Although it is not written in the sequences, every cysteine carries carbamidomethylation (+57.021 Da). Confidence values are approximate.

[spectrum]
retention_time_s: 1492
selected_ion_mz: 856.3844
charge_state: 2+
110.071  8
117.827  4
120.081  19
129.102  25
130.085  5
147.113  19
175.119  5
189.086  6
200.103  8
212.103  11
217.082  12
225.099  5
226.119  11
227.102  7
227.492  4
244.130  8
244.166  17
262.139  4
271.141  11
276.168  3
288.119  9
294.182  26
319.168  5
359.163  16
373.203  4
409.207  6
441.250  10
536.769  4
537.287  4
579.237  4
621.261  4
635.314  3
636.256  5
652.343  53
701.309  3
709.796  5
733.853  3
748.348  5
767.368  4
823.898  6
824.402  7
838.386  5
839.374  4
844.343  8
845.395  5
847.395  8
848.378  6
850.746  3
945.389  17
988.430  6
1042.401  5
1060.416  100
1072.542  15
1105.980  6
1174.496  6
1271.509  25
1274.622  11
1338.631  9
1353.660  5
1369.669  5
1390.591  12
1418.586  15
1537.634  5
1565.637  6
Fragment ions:
ion	m/z
y1	147.113
y2	294.182
y3	441.250
y5	652.343
y6	767.368
y13²⁺	748.348
b2	217.082
b3	288.119
b7	701.309
b9	945.389
b10	1060.416
b11²⁺	579.237
b12	1271.509
b12²⁺	636.256
b13	1418.586
b13²⁺	709.796
b14	1565.637
y1-H2O	129.102
y1-NH3	130.085
y2-H2O	276.168
y5-NH3	635.314
b10-H2O	1042.401
a2	189.086
a13	1390.591
int PN	212.103
imm F	120.081
Best hit: SEAAADREDDPNFFK (0.99)
Modifications: none | Elemental formula: C73H106N20O28 | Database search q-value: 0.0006 | Source protein: Glutamate dehydrogenase 1, mitochondrial (GLUD1, P00366) | Position in protein: 54-68 | Precursor neutral mass: 1710.754 Da

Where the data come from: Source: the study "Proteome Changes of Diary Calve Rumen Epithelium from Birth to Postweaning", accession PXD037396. Species: Bos taurus. Experimental condition: strain: Holstein; material: rumen epithelium. Protease: trypsin. Acquired on Q Exactive HF with HCD.